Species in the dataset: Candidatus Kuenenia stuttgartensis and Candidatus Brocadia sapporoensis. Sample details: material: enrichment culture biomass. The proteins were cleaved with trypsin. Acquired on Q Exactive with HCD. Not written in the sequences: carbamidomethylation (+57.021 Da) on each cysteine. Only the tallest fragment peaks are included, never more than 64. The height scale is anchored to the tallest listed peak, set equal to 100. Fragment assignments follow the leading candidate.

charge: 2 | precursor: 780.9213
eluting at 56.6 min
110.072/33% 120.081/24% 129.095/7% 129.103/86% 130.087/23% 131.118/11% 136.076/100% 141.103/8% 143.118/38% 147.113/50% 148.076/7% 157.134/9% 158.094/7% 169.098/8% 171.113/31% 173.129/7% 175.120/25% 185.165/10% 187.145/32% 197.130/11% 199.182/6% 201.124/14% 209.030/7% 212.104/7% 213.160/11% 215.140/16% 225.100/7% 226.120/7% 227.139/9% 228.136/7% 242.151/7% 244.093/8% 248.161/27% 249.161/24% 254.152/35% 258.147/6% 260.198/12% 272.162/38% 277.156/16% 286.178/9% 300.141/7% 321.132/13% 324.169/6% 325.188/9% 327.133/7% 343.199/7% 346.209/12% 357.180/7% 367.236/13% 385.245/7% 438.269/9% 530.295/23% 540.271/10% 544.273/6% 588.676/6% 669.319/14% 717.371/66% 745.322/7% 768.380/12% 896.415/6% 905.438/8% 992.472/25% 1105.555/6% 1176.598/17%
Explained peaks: 110.072: imm H; 129.103: y1-H2O; 130.087: y1-NH3; 136.076: imm Y; 143.118: a2; 147.113: y1; 171.113: b2; 173.129: internal IS-CO; 187.145: internal IT-CO; 197.130: internal IT-H2O; 201.124: internal IS; 215.140: internal IT; 225.100: internal SH; 248.161: y2; 254.152: b3-H2O; 272.162: b3; 286.178: internal TIA; 324.169: internal SHV; 367.236: b4-H2O; 385.245: b4; 438.269: b5-H2O; 540.271: y4; 544.273: y9-H2O 2+; 768.380: y6; 905.438: y7; 992.472: y8; 1105.555: y9; 1176.598: y10
Candidates:
* GITIAISHVEYETK (prob. 0.99)
Elemental formula: C70H113N17O23; Calculated mass: 1559.8195 Da; Intensity explained: 61%; Bonds covered: 10 of 13; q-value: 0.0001; Precursor neutral mass: 1559.828 Da; Stretches of unproven order: G1-I2, V9-E10, Y11-E12